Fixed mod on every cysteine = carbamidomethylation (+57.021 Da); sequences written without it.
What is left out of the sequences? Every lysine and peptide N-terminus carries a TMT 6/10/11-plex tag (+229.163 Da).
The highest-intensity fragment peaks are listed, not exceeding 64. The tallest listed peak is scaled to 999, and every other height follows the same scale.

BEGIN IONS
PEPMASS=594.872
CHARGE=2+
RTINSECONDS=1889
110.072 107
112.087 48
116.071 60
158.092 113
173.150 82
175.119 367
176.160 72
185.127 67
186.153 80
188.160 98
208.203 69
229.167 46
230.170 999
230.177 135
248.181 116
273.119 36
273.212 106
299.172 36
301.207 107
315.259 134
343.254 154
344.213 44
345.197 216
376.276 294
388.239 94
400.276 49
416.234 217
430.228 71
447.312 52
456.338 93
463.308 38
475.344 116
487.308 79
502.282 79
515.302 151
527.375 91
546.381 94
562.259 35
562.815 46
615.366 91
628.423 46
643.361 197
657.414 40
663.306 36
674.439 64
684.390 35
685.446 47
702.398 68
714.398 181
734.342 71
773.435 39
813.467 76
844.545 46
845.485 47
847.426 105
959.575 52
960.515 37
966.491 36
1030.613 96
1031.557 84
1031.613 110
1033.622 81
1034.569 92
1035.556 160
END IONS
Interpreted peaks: whole tag at 230.170; int(AVQ) at 299.172; b_1 at 345.197; y_1 at 376.276; a_2 at 388.239; b_2 at 416.234; y_2 at 475.344; a_3 at 487.308; b_3 at 515.302; y_3 at 546.381; a_4 at 615.366; b_4 at 643.361; y_4-NH3 at 657.414; y_4 at 674.439; b_5 at 714.398; b_6 at 813.467; y_6 at 844.545
ID: DAVQAVK, 99%
Chemical formula: C47[13C]8H95N11[15N]2O15
Intensity explained: 44%
Bond coverage: 6 of 6
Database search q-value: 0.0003
Precursor neutral mass: 1187.729 Da
Order not shown by the fragments: none

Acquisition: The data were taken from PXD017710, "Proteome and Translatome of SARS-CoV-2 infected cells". The specimen is from Homo sapiens. Experimental condition: run type: fraction series; material: cells; fraction: 4. Digestion enzyme: trypsin. Run on Q Exactive HF, fragmented with HCD.